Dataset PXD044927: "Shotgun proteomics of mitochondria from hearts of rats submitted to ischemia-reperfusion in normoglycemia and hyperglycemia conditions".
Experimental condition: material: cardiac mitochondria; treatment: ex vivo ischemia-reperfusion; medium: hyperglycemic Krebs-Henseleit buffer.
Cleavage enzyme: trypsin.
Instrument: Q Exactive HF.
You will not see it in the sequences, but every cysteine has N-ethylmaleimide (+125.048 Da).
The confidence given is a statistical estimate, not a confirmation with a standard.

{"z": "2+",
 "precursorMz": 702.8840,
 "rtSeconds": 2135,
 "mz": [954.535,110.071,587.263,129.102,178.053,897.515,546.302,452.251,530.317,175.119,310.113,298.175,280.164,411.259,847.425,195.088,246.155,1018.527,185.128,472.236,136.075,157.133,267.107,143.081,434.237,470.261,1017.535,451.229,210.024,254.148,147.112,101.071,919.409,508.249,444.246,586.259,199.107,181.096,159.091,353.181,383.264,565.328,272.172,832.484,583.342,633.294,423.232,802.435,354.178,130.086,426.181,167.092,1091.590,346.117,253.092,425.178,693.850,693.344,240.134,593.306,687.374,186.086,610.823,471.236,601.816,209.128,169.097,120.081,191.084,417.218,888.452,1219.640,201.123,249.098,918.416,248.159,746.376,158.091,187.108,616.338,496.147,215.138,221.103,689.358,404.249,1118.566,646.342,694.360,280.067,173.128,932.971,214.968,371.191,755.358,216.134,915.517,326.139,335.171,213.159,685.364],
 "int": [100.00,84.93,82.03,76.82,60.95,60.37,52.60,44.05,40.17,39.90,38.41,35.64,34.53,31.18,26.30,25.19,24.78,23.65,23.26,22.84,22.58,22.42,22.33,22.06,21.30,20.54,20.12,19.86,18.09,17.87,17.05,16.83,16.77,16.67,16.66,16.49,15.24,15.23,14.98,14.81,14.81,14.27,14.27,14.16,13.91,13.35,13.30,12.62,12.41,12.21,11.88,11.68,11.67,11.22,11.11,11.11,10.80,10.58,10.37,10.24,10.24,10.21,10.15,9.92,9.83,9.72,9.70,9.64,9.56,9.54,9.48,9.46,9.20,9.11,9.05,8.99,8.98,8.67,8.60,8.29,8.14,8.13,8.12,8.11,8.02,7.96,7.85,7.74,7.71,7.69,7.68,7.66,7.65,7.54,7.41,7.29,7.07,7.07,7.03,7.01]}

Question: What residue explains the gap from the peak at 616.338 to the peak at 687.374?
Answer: The step is 71.036; alanine (A) has residue mass 71.037 and matches it.

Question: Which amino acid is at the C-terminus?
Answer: R, arginine.

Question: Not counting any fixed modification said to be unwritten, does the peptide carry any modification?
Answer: No, none to report.

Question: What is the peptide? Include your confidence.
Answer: LAEHGPLAQIEAR
Reliability: 99%
Lower-ranked matches: none close

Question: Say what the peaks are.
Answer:
mz,ion
175.119,y1
246.155,y2
616.338,y5
687.374,y6
897.515,y8
954.535,y9
1091.590,y10
546.302,y10++
610.823,y11++
646.342,y12++
185.128,b2
451.229,b4
508.249,b5
158.091,y1-NH3
601.816,y11-H2O++
157.133,a2
423.232,a4
694.360,prec-NH3++
353.181,internal QIE-H2O
371.191,internal QIE
101.071,Q immonium
110.071,H immonium
Probable co-eluting peptide: VSAQGITLTDNQR, 2+, precursor 701.87. Ions: b2 187.108, y3 417.218, y5 633.294, y6 746.376, y7 847.425, y9 1017.535